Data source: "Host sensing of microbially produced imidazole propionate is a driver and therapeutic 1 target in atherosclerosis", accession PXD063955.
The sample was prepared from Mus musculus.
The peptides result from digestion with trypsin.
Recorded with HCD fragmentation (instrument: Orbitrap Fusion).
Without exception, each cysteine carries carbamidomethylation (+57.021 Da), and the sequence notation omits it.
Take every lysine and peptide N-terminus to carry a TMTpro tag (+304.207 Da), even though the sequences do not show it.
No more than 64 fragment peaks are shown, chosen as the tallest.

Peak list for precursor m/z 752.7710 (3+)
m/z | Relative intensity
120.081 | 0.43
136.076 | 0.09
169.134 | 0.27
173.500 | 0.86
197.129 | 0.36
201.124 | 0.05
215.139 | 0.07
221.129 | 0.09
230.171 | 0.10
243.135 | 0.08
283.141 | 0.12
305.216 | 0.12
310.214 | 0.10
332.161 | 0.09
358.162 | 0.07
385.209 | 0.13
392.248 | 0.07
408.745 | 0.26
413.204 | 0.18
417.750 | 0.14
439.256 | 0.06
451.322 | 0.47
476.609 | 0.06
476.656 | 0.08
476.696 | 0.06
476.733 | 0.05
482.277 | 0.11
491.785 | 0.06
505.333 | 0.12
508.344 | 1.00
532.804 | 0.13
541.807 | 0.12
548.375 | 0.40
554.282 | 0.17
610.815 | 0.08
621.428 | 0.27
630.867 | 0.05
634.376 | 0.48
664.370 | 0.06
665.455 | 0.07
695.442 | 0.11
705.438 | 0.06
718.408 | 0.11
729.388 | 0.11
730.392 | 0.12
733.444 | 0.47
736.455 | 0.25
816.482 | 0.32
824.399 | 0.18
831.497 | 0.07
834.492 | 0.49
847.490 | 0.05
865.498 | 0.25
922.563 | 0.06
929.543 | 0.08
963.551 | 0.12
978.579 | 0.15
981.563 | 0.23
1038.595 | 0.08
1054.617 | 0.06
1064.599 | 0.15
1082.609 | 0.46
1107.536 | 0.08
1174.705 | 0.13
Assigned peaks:
m/z 508.344: y2
m/z 834.492: b5
m/z 634.376: b3
m/z 451.322: y1
m/z 733.444: b4
m/z 1082.609: b7
m/z 120.081: F immonium
m/z 197.129: int PV
m/z 816.482: b5-H2O
m/z 621.428: y3
m/z 169.134: int PV-CO
m/z 736.455: y4
m/z 865.498: y5
m/z 981.563: b6
m/z 554.282: int PVIED
m/z 978.579: y6
m/z 1064.599: b7-H2O
m/z 1174.705: y8
m/z 505.333: b2
m/z 963.551: b6-H2O
m/z 305.216: cleaved tag
m/z 310.214: int PVI
m/z 243.135: int LE
m/z 215.139: int LE-CO
m/z 392.248: b1
m/z 358.162: int IED
m/z 1054.617: a7
m/z 439.256: int PVIE
m/z 847.490: y5-H2O
m/z 201.124: int VT
Best hit: SLEVTFTPVIEDIGK
How sure: 99%
PTMs: only the fixed ones; Theoretical neutral mass: 2255.2910 Da; Bonds covered: 13 of 14; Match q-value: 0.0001; Observed mass: 2255.291 Da; Residues the ladder does not order: P8-V9
Another precursor seems to contribute: IDMCPANILQETLK/3 at m/z 752.09, with b3 664.370, y3 665.455, b4 824.399, y5 922.563